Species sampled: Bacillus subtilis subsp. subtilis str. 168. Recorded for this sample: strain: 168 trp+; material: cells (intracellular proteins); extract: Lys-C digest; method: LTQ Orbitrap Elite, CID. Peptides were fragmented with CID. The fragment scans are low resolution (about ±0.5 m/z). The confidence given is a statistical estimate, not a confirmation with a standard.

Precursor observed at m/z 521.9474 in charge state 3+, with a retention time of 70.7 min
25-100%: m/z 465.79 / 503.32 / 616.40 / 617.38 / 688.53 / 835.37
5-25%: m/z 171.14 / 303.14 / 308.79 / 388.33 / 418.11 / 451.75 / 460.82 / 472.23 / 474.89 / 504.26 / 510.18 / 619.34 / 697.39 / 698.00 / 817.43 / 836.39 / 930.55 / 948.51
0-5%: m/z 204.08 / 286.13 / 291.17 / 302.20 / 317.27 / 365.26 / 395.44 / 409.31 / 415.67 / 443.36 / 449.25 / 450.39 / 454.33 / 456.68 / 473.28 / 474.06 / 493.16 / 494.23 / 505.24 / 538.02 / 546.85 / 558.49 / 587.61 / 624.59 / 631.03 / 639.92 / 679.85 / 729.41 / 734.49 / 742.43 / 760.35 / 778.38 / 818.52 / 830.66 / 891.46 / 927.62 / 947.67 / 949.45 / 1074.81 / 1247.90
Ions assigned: -
Rank 1: no confident match